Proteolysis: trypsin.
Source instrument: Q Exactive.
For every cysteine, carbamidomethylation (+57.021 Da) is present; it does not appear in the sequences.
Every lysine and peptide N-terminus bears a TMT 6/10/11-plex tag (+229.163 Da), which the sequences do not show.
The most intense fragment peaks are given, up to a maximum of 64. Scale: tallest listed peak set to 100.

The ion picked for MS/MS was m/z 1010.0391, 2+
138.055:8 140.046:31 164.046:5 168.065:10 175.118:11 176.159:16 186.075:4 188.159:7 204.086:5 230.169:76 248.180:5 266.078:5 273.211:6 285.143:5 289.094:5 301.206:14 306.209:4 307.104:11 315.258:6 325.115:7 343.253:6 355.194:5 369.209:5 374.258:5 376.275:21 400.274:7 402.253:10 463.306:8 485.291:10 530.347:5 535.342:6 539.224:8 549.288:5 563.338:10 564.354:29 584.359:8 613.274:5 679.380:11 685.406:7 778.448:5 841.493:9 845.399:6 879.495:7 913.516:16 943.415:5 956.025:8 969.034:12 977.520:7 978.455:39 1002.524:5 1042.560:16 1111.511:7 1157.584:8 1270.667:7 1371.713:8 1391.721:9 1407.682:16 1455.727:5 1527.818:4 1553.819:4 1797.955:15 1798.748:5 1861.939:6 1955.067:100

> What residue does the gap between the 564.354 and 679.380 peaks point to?
Gap of 115.026 observed, consistent with residue mass 115.027 for aspartate (D).

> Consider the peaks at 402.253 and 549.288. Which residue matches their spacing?
The gap is 147.035, which matches methionine (M) with oxidation, residue mass 147.035.

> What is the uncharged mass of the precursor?
Computed: 2018.064 Da. Method: (m/z − 1.00728) × 2.

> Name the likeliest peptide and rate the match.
{"ATM[Oxidation]VTLDYTVDTSK": 0.99}

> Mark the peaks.
376.275 (y1 +K), 463.306 (y2 +S), 564.354 (y3 +T), 679.380 (y4 +D), 778.448 (y5 +V), 879.495 (y6 +T), 1042.560 (y7 +Y), 1157.584 (y8 +D), 1270.667 (y9 +L), 1371.713 (y10 +T), 301.206 (b1 +A), 402.253 (b2 +T), 549.288 (b3 +M[Oxidation]), 977.520 (b7), 1455.727 (b11), 1553.819 (y12-CH4SO), 485.291 (b3-CH4SO), 584.359 (b4-CH4SO), 685.406 (b5-CH4SO), 913.516 (b7-CH4SO), 1391.721 (b11-CH4SO), 273.211 (a1), 374.258 (a2), 230.169 (tag ion)

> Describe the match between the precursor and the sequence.
Expected m/z 1010.0397; deviation -0.5 ppm.

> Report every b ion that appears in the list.
b1, b2, b3, b7 and b11.